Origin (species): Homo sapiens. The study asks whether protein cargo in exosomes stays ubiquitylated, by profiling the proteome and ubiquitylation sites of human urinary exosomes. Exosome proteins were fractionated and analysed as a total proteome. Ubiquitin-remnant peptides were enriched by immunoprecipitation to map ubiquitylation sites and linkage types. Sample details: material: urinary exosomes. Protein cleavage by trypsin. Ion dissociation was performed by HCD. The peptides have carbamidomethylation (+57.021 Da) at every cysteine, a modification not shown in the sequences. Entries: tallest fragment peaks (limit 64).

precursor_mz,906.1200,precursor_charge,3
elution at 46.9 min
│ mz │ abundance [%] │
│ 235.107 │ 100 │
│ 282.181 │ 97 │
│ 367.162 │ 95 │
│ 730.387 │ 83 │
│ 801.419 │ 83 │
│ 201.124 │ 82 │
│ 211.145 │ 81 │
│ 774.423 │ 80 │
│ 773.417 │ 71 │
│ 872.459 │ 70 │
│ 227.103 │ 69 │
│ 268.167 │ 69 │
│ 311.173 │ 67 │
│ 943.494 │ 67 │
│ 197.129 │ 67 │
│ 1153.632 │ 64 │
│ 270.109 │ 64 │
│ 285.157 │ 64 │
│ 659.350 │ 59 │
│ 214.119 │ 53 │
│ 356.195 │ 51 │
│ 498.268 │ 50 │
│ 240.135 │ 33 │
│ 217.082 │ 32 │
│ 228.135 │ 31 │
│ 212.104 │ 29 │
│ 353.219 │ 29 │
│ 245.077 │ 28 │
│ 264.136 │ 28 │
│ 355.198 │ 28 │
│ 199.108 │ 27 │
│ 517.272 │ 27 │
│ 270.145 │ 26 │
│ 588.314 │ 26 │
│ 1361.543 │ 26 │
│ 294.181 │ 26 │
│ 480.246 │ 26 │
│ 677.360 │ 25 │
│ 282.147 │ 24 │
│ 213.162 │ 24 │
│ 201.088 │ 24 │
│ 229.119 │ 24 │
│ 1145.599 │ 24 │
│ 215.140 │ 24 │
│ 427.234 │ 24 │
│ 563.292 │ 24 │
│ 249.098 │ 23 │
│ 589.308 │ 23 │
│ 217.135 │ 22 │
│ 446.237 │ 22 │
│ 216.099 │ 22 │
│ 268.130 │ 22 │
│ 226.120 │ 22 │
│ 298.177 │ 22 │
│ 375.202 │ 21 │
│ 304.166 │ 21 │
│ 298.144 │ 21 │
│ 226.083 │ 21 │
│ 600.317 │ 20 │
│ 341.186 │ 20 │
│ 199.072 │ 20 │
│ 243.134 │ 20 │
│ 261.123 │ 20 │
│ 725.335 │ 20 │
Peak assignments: 213.16: b2 | 214.12: AAA internal | 216.10: AGS internal | 282.18: PLA internal | 285.16: AAAA internal | 298.18: SPL internal | 304.17: y2 | 353.22: PLAA internal | 355.20: GSPL internal | 375.20: y3 | 446.24: y4 | 517.27: y5 | 588.31: y6 | 659.35: y7 | 730.39: y8 | 801.42: y9 | 872.46: y10 | 943.49: y11 | 1153.63: y13
Possible identities:
#1 VLNTSSLESATDEAGSPLAAAAAAAAAER picked at isotope +1 (confidence 70%)
#2 VLN[Deamidated]TSSLESATDEAGSPLAAAAAAAAAER (confidence 20%)
The extra dalton could be deamidation or an isotope peak.
Protein's organism: Homo sapiens
Observed mass: 2715.338 Da (M+1 peak)